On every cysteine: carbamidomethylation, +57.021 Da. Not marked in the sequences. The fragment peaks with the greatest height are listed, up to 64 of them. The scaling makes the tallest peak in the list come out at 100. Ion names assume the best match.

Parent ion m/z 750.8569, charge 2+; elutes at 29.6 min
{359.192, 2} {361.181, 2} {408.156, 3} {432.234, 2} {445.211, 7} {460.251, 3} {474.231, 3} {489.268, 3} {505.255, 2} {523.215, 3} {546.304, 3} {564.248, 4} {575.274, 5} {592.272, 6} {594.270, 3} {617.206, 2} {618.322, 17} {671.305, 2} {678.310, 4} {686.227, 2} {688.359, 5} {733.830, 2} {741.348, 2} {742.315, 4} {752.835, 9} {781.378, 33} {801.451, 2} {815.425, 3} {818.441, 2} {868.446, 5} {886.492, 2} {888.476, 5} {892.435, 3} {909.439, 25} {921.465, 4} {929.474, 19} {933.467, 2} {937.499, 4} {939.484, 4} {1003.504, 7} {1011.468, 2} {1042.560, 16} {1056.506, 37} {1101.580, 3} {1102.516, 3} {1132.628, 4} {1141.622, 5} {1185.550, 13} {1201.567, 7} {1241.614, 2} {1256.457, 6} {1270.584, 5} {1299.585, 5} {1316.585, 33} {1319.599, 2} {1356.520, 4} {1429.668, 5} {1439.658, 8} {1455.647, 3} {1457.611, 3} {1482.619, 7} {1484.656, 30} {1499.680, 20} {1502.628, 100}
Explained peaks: 618.322 is y5, 781.378 is y6, 909.439 is y7, 1056.506 is y8, 1185.550 is y9, 1316.585 is y10, 1429.668 is y11, 445.211 is b4, 592.272 is b5, 408.156 is int MEF
Rank 1: AIMEFQYESINR
ID confidence: 99%
Could also be: none
Modified residues: none
Monoisotopic mass: 1499.7079 Da
Error: -5.7 ppm
Intensity explained: 33%
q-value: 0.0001
Protein's organism: Periconia digitata
Precursor neutral mass: 1499.699 Da
Stretches of unproven order: E8-R12
Probable co-eluting peptide: FNVVINNNAEVLR, 2+, precursor 751.41. Ions: 460.251 is b4, 929.474 is y8, 1042.560 is y9, 1141.622 is y10

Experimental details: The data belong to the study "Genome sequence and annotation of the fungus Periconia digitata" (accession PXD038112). Organism of origin: Periconia digitata. Experimental condition: strain: Y3 (CNCM I-4278); material: mycelium. For digestion, trypsin was used. Acquired on timsTOF Pro.